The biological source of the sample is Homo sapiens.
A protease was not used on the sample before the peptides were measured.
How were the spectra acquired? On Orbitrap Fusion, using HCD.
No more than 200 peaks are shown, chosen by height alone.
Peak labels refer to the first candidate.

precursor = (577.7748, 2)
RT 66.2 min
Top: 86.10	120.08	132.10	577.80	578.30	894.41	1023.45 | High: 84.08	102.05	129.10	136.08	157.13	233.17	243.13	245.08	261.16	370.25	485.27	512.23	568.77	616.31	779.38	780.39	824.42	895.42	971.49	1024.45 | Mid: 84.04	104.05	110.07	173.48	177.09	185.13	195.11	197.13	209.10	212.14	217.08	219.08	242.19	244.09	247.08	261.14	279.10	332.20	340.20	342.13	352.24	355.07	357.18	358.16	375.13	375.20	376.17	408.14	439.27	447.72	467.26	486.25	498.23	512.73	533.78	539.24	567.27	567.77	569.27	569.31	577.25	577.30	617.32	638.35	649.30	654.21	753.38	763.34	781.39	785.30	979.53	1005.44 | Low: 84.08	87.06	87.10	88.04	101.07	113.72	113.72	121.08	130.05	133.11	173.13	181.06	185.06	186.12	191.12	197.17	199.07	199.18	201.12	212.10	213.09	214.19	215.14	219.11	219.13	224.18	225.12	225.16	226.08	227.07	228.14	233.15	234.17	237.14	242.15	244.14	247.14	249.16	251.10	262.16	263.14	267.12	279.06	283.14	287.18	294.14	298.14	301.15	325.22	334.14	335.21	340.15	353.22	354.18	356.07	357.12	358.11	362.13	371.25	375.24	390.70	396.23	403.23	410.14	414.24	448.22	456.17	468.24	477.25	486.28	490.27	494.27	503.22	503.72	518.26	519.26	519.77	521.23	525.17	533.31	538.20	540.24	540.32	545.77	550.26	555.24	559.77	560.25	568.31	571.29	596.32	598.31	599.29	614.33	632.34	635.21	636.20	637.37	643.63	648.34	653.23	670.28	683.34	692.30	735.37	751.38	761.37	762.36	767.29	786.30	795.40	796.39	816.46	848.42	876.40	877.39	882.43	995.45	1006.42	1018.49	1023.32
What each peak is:
* 132.10 = y1
* 261.14 = y2
* 376.17 = y3
* 539.24 = y4
* 670.28 = y5
* 785.30 = y6
* 242.19 = b2
* 370.25 = b3
* 485.27 = b4
* 616.31 = b5
* 779.38 = b6
* 894.41 = b7
* 1023.45 = b8
* 512.23 = b8(2+)
* 243.13 = y2-H2O
* 358.16 = y3-H2O
* 521.23 = y4-H2O
* 767.29 = y6-H2O
* 224.18 = b2-H2O
* 225.16 = b2-NH3
* 352.24 = b3-H2O
* 353.22 = b3-NH3
* 467.26 = b4-H2O
* 468.24 = b4-NH3
* 598.31 = b5-H2O
* 599.29 = b5-NH3
* 761.37 = b6-H2O
* 762.36 = b6-NH3
* 1005.44 = b8-H2O
* 1006.42 = b8-NH3
* 503.22 = b8-H2O(2+)
* 503.72 = b8-NH3(2+)
* 214.19 = a2
* 751.38 = a6
* 995.45 = a8
* 568.77 = parent-H2O(2+)
* 217.08 = int. DE-CO
* 219.08 = int. DM-CO
* 227.07 = int. DE-H2O
* 242.15 = int. LQ
* 244.09 = int. QD
* 245.08 = int. DE
* 247.08 = int. DM
* 251.10 = int. YD-CO
* 279.10 = int. YD
* 357.18 = int. LQD
* 375.13 = int. QDM
* 408.14 = int. YDE
* 410.14 = int. DMY
* 525.17 = int. DMYD
* 538.20 = int. QDMY
* 84.04 = E-H2O immonium
* 84.08 = K-NH3 immonium
* 86.10 = L/I immonium
* 88.04 = D immonium
* 101.07 = Q immonium
* 102.05 = E immonium
* 104.05 = M immonium
* 136.08 = Y immonium
* 87.10 = L/I immonium isotope
* 133.11 = y1 isotope
* 244.14 = y2-H2O isotope
* 371.25 = b3 isotope
* 486.28 = b4 isotope
* 512.73 = b8(2+) isotope
* 540.24 = y4 isotope
* 569.27 = parent-H2O(2+) isotope
* 617.32 = b5 isotope
* 780.39 = b6 isotope
* 781.39 = b6 2nd isotope
* 786.30 = y6 isotope
* 895.42 = b7 isotope
* 1024.45 = b8 isotope
Ranking:
#1 KLQDMYDEL: 0.99
Mods: none
Formula: C50H79N11O18S
Calculated mass: 1153.5325 Da
Error: +2.2 ppm
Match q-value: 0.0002
Protein match: Nesprin-1 (SYNE1, Q8NF91)
Residues: 6562-6570
Observed mass: 1153.535 Da
Order not shown by the fragments: K1-L2
Looks chimeric with: ALFADGKLYSA, 2+, precursor 578.31. Ions: y2 177.09, b2 185.13, b3 332.20, y3 340.15, b4 403.23, b5 518.26, y6 638.35, y7 753.38, b8 816.46, y8 824.42, y9 971.49, b9 979.53